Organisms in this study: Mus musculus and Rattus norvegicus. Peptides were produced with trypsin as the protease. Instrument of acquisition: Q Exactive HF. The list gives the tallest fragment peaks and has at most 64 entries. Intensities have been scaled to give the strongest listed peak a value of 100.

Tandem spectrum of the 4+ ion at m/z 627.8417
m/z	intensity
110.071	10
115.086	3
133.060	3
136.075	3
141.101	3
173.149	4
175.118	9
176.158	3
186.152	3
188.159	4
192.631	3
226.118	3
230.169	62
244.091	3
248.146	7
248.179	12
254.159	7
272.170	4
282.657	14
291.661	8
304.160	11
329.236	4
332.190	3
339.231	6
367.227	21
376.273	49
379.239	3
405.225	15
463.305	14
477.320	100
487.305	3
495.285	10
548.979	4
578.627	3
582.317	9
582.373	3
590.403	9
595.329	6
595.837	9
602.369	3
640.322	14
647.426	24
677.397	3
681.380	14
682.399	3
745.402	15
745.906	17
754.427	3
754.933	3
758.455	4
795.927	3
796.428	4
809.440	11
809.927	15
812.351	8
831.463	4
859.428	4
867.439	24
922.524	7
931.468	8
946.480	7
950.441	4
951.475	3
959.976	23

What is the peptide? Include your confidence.
1) [TMT6plex]-HQSVQLPREGQEDQGLTK[TMT6plex] (secure)

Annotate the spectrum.
y(1) +K[TMT6plex]: 376.273
y(2) +T: 477.320
y(3) +L: 590.403
y(4) +G: 647.426
b(1) +[TMT6plex]-H: 367.227
b(2) +Q: 495.285
b(2)++: 248.146
b(3) +S: 582.317
b(3)++: 291.661
b(4) +V: 681.380
b(5) +Q: 809.440
b(5)++: 405.225
b(6) +L: 922.524
b(11)++: 745.402
b(12)++ +E: 809.927
b(13)++ +D: 867.439
b(13)+++: 578.627
b(14)++ +Q: 931.468
b(15)++ +G: 959.976
b(15)+++: 640.322
y(5)-NH3: 758.455
y(5)-H2O++: 379.239
b(3)-H2O++: 282.657
b(4)-H2O++: 332.190
a(1): 339.231
int DQ: 244.091
int PR: 254.159
immonium H: 110.071
intact tag: 230.169
b(11)++ isotope: 745.906